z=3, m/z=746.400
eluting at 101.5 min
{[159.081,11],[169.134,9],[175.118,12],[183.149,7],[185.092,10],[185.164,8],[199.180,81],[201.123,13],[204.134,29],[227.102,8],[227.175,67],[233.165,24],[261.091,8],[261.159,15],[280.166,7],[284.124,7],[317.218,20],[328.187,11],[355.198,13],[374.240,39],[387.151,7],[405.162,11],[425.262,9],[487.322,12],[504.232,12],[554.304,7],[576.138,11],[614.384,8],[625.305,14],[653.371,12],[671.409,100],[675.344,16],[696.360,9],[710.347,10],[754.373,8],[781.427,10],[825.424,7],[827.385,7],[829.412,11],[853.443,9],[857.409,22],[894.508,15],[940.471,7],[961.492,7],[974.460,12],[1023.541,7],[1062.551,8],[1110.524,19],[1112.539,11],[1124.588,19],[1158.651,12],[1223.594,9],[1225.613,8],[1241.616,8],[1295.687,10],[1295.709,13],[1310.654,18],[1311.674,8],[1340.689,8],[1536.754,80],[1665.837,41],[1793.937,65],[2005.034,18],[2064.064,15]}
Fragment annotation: 175.118: y1 +R, 425.262: y3 +HL, 554.304: y4 +E, 653.371: y5 +V, 781.427: y6 +Q, 894.508: y7 +L, 1023.541: y8 +E, 1124.588: y9 +T, 1310.654: y11 +GE, 1536.754: y13 +PE, 825.424: y14++ +I, 261.159: b2 +FL, 1665.837: b15-H2O, 233.165: a2, 284.124: int(PEG), 328.187: int(LVD)
What it could be:
1) FLVDLIPEGETELQVEHLR, 99%
Modified residues: none | Explained intensity: 26% | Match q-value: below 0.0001 | Measured neutral mass: 2236.178 Da | Residues whose order the peaks leave open: F1-L2, V3-L5, P7-E8, G9-E10, H17-L18
Probable co-eluting peptide: RPEPETFPTGLLNLPSWASK/3 at m/z 747.40, with 675.344: y6, 710.347: b6, 857.409: b7, 1112.539: b10, 1225.613: b11

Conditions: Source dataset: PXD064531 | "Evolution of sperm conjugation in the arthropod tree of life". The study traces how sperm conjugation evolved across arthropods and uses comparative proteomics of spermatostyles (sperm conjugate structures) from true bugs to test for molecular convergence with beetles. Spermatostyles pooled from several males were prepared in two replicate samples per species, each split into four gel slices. Sample details: organism: Cuerna striata; material: spermatostyles (pooled from several males); extract: SDS-PAGE gel slice, in-gel tryptic digest; fraction: gel slice 2. Protease used: trypsin. The data come from Orbitrap Fusion Lumos.